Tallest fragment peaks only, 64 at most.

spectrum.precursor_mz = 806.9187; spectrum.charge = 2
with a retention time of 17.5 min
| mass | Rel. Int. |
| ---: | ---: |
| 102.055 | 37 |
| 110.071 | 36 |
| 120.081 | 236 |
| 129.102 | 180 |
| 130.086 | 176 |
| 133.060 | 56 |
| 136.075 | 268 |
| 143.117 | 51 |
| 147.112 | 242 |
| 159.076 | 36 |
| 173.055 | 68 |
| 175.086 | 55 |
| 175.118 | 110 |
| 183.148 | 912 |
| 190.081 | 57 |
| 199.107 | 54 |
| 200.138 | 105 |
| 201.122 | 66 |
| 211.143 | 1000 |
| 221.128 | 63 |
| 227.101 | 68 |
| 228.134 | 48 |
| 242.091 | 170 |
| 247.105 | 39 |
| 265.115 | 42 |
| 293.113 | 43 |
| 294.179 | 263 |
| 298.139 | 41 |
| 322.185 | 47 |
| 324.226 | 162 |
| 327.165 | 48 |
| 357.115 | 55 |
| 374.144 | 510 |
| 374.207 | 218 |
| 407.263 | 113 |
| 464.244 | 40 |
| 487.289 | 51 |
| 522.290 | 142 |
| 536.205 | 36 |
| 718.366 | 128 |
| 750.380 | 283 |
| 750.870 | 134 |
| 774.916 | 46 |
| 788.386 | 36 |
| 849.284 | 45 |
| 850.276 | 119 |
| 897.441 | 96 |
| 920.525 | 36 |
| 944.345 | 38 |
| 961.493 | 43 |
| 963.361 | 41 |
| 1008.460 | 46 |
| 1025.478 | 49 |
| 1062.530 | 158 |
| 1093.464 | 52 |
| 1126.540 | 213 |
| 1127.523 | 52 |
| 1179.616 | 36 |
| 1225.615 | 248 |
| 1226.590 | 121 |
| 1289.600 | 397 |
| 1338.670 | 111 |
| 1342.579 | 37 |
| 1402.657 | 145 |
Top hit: IPIYTQEM[Oxidation]VDIFK
Estimated confidence: 0.99
Alternatives: nothing close
Modified residues: oxidation on M8
Calculated mass: 1611.8218 Da
Precursor neutral mass: 1611.823 Da
Matched peaks: y1 = 147.112, y2 = 294.179, y3 = 407.263, y4 = 522.290, y7 = 897.441, y9 = 1126.540, y10 = 1289.600, y12^2 = 750.380, b2 = 211.143, b3 = 324.226, b4 = 487.289, y1-H2O = 129.102, y1-NH3 = 130.086, y8-CH4SO = 961.493, y8-NH3 = 1008.460, a2 = 183.148, prec-CH4SO^2 = 774.916, int. YT-H2O = 247.105, int. YT = 265.115, int. PIY = 374.207, imm. E = 102.055, imm. F = 120.081, imm. Y = 136.075

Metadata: The study's record names Dictyostelium discoideum and Salmonella enterica subsp. enterica serovar Typhimurium str. 14028S. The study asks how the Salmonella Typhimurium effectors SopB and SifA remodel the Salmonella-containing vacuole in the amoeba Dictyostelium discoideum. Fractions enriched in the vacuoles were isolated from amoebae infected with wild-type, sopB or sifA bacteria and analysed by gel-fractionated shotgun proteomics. Sample details: fraction: gel slice 4. The proteins were cleaved with trypsin. Run on Q Exactive, fragmented with HCD.